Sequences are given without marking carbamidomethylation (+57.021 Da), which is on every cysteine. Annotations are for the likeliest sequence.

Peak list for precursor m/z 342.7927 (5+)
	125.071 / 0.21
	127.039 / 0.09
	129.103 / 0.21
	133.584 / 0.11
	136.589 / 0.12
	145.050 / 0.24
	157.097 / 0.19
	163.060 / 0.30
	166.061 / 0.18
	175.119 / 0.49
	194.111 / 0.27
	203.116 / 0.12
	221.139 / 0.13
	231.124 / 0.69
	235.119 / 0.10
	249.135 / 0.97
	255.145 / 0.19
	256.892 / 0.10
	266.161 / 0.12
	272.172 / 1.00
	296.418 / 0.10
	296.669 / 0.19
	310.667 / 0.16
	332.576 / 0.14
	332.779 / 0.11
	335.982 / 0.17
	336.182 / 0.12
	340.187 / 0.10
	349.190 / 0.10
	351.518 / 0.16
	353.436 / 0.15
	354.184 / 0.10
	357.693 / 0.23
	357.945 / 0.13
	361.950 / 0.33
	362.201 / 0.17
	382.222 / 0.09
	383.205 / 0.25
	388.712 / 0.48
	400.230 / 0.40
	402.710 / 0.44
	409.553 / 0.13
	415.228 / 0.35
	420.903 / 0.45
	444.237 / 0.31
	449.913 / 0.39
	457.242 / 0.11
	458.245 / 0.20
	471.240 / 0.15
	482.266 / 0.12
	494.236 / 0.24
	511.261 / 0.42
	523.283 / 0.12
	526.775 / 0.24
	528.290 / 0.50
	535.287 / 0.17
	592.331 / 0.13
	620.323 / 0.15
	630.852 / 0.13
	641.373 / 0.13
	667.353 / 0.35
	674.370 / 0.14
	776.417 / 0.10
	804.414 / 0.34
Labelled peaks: 175.12 y1; 272.17 y2; 136.59 y2++; 400.23 y3; 528.29 y4; 641.37 y5; 630.85 y10++; 420.90 y10+++; 674.37 y11++; 449.91 y11+++; 482.27 y12+++; 266.16 b2; 133.58 b2++; 535.29 b9++; 255.15 y2-NH3; 382.22 y3-H2O; 383.21 y3-NH3; 511.26 y4-NH3; 249.14 b2-NH3; 125.07 b2-NH3++; 458.25 b8-NH3++; 526.78 b9-NH3++; 235.12 int. HP; 620.32 int. PRTQH; 667.35 int. PSPRTQ
Top candidate: KHPSPRTQHIQQPR (confidence 0.99)
Bond coverage: 8 of 13; Protein match: Death-associated protein 1 (DAP, P51397); Neutral mass: 1708.927 Da

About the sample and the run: Sample source (organism): Homo sapiens. The spectra were recorded with HCD fragmentation.